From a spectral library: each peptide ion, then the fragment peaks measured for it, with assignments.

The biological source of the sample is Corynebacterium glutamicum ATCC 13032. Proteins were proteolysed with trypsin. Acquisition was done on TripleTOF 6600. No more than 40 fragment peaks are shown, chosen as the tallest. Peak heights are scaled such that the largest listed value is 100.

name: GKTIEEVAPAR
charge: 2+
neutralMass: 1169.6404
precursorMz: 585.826
mz: [112.09, 129.10, 139.09, 141.10, 151.09, 158.09, 168.11, 169.10, 175.12, 185.13, 186.12, 187.15, 215.14, 225.13, 229.13, 240.14, 243.14, 251.15, 259.09, 269.16, 283.17, 287.17, 326.18, 340.15, 343.21, 354.23, 358.16, 372.18, 397.22, 414.25, 473.23, 513.32, 624.35, 642.36, 753.39, 771.40, 884.48, 941.51, 967.52, 985.53]
i: [5, 100, 5, 15, 8, 6, 5, 27, 24, 5, 44, 23, 9, 20, 13, 5, 7, 6, 9, 9, 9, 10, 52, 4, 23, 6, 5, 8, 13, 21, 5, 33, 12, 40, 13, 68, 46, 8, 6, 50]
annotation: ["immonium R-NH3", null, null, null, null, "y1-NH3", "b2-H2O", "b2-NH3", "y1", null, "b2", "internal TI-CO", "internal TI", null, "y2-NH3", null, null, null, "internal EE", "b3-H2O", null, "b3", "y3-NH3", null, "y3", null, "internal EEV", "internal IEE", "y4-NH3", "y4", "internal TIEE", "y5", "y6-H2O", "y6", "y7-H2O", "y7", "y8", null, "y9-H2O", "y9"]
Est. probability: 99%

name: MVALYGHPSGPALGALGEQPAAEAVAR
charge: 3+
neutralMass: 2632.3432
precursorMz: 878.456
mz: [110.07, 129.09, 158.10, 171.11, 175.12, 201.09, 203.12, 231.12, 246.16, 267.13, 302.16, 337.18, 343.17, 345.22, 349.17, 416.26, 440.22, 538.27, 545.30, 616.33, 623.35, 651.34, 687.38, 744.39, 767.40, 772.39, 784.43, 881.45, 895.46, 912.50, 951.47, 1041.54, 1098.55, 1121.58, 1147.59, 1153.57, 1181.57, 1211.67, 1351.69, 1422.72]
i: [13, 10, 13, 10, 19, 8, 24, 12, 12, 10, 12, 8, 10, 8, 8, 23, 22, 8, 9, 13, 8, 12, 14, 14, 9, 14, 100, 11, 13, 10, 16, 11, 38, 11, 8, 10, 11, 9, 12, 9]
annotation: ["immonium H", null, null, "internal VA", "y1", null, "a2", "b2", "y2", null, "b3", null, null, "y3", null, "y4", null, null, "y5", "y6", null, null, "y7", "a7", "y8-NH3", "b7", "y8", null, "y9-NH3", "y9", null, "y10", "y11", null, null, null, "b12", null, "b14", "b15"]
Est. probability: 99%